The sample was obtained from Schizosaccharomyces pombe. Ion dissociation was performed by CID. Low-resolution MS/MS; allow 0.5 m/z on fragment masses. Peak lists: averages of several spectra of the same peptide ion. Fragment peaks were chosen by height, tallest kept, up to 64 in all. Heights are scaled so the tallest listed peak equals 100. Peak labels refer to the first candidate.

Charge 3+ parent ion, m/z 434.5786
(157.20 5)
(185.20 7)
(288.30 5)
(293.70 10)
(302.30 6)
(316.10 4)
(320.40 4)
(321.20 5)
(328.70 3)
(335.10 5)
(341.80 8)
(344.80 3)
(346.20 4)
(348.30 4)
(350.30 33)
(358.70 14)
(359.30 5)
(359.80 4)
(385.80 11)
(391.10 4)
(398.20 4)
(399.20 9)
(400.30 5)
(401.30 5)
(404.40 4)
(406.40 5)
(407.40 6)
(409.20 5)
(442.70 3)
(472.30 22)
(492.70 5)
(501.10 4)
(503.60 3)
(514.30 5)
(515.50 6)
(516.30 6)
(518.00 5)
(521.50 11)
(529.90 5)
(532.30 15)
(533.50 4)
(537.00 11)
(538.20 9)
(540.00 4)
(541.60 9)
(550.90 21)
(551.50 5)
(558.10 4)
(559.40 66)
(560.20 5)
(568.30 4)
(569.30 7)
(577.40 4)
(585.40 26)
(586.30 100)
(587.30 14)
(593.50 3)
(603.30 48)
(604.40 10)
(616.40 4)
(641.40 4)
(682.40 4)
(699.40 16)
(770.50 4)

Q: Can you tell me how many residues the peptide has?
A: The peptide has 12 residues.

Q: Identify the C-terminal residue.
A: Lysine, written K.

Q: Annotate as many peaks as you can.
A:
  586.30 y(5)
  559.40 y(10)++
  603.30 b(6)
  350.30 y(6)++
  585.40 b(6)-H2O
  472.30 y(4)
  699.40 y(6)
  532.30 b(5)
  358.70 b(7)++
  587.30 y(5) 13C
  385.80 y(7)++
  604.40 b(6) 13C
  185.20 b(2)
  514.30 b(5)-H2O
  157.20 a(2)
  770.50 y(7)
  568.30 y(5)-H2O

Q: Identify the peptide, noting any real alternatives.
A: ALSFLALNNNPK (secure, 99%)

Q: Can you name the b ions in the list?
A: b2, b5, b6 and b7.

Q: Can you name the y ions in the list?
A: y4, y5, y6, y7 and y10.

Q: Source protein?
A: Uncharacterized oxidoreductase C30D10.05c (SPBC30D10.05c, O14351), residues 224 to 235.